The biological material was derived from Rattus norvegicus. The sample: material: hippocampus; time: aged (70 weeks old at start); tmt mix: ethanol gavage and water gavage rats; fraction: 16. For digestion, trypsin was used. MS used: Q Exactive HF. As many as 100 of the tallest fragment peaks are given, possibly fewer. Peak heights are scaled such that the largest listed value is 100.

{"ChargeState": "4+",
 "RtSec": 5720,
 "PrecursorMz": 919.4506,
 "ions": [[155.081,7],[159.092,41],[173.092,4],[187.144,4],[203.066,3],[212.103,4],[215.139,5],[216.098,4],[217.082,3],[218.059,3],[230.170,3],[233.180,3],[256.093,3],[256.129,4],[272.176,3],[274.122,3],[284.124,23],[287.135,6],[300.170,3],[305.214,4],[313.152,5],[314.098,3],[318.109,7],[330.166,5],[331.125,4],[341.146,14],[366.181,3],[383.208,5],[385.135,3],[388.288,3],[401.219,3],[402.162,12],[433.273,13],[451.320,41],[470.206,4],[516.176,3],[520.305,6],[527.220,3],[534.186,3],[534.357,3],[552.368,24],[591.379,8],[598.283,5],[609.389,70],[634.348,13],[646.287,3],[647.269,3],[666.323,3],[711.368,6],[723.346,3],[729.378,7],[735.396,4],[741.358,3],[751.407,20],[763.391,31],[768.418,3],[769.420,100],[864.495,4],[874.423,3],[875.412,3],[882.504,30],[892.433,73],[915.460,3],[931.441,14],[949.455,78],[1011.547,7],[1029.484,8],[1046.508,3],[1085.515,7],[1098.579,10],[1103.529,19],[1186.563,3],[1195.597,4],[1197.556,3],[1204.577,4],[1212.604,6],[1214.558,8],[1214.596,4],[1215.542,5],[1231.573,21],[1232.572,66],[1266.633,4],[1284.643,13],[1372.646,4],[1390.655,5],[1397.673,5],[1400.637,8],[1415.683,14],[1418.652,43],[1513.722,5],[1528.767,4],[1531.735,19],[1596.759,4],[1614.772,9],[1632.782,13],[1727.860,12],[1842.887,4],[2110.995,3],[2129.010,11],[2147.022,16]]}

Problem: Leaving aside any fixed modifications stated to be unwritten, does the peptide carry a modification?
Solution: The answer is yes: a TMTpro tag on the N-terminus, carbamidomethylation on C25 and a TMTpro tag on K28.

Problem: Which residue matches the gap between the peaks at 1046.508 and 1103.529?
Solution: The spacing of 57.021 matches glycine (G), whose residue mass is 57.021.

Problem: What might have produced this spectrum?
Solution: (+304.21)-QSNEEGPGEWLTLDSQAIMADSEIC(+57.02)GTK(+304.21)
Posterior probability: 99%

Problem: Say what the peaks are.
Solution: internal GP 155.081; immonium W 159.092; internal LT-CO 187.144; internal DS 203.066; internal GPG 212.103; internal LT 215.139; internal SQ 216.098; internal SE 217.082; internal C(+57.02)G 218.059; internal WL-CO 272.176; internal IC(+57.02) 274.122; internal EGP 284.124; internal SQA 287.135; internal WL 300.170; tag ion 305.214; internal TLD 330.166; internal SNE 331.125; internal EGPG 341.146; internal WLT-H2O 383.208; internal WLT 401.219; internal DSQA 402.162; b1 433.273; y1 451.320; internal PGEW 470.206; b2 520.305; y2-H2O 534.357; y2 552.368; y3-H2O 591.379; y3 609.389; b3 634.348; a4 735.396; y4-H2O 751.407; b4 763.391; y4 769.420; y5-H2O 864.495; b5-H2O 874.423; b5-NH3 875.412; y5 882.504; b5 892.433; b6-H2O 931.441; b6 949.455; y6 1011.547; b7-NH3 1029.484; b7 1046.508; b8-H2O 1085.515; y7 1098.579; b8 1103.529; y8-H2O 1195.597; a9 1204.577; b9-H2O 1214.558; b9-NH3 1215.542; b9 1232.572; y9-H2O 1266.633; y9 1284.643; a10 1390.655; y10-H2O 1397.673; b10-H2O 1400.637; y10 1415.683; b10 1418.652; b11-H2O 1513.722; y11 1528.767; b11 1531.735; b12-H2O 1614.772; b12 1632.782; y13 1727.860; b14-H2O 1842.887; b17-H2O 2129.010; b17 2147.022

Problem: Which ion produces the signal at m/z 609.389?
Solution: m/z 609.389 is assigned as y3, that is, the last 3 residues (GTK), charge 1+.

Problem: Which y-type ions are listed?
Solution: y1, y2, y3, y4, y5, y6, y7, y9, y10, y11 and y13.

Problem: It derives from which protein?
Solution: Protein unc-13 homolog A (Unc13a, Q62768), residues 87 to 114.

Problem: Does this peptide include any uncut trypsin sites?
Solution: No missed sites.